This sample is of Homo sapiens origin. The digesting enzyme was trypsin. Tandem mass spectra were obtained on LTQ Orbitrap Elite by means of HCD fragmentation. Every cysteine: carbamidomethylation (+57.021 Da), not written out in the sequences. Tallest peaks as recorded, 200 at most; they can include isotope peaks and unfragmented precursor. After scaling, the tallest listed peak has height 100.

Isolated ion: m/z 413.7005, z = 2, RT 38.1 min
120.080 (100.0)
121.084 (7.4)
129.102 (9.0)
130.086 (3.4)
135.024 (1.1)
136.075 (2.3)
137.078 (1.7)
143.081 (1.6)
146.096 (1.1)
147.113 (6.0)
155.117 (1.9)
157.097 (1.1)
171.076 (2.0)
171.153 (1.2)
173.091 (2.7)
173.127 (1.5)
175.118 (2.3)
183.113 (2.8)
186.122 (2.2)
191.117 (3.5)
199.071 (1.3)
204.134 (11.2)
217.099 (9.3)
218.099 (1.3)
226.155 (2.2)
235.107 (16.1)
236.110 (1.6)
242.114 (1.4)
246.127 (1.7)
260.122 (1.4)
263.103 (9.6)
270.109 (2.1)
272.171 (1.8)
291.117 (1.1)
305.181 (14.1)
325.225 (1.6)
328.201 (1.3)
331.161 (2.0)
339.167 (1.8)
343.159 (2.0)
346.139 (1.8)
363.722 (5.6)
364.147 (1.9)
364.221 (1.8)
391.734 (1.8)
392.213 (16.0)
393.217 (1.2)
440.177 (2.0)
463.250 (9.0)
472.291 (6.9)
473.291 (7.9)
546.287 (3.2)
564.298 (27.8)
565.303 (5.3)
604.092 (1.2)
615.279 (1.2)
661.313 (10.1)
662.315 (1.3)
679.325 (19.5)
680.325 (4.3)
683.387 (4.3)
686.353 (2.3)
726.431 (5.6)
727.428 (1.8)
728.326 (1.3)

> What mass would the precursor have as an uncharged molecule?
A neutral mass of 825.386 Da follows from (m/z − 1.00728) × 2.

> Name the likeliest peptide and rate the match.
FDTASTGK
Assignment confidence: confident, 99%
Other contenders: n/a

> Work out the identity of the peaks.
imm. F = 120.080, imm. F isotope = 121.084, y1-H2O = 129.102, y1-NH3 = 130.086, y1 = 147.113, int(TA) = 173.091, y2-H2O = 186.122, y2 = 204.134, a2 = 235.107, a2 isotope = 236.110, int(TAS-H2O) = 242.114, int(TAS) = 260.122, b2 = 263.103, y3 = 305.181, y7-H2O++ = 331.161, b3-H2O = 346.139, b3 = 364.147, y4 = 392.213, y4 isotope = 393.217, y5 = 463.250, y6-H2O = 546.287, y6 = 564.298, y6 isotope = 565.303, y7-H2O = 661.313, y7-H2O isotope = 662.315, y7 = 679.325, y7 isotope = 680.325

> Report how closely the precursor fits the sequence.
The m/z calculates to 413.7007, so the error is -0.5 ppm.

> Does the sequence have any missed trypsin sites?
There are none.

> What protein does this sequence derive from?
Fibrinogen alpha chain (FGA, P02671), residues 520 to 527.

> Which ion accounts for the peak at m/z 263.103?
Identity of m/z 263.103: b2 - the first 2 residues (FD), charge 1+.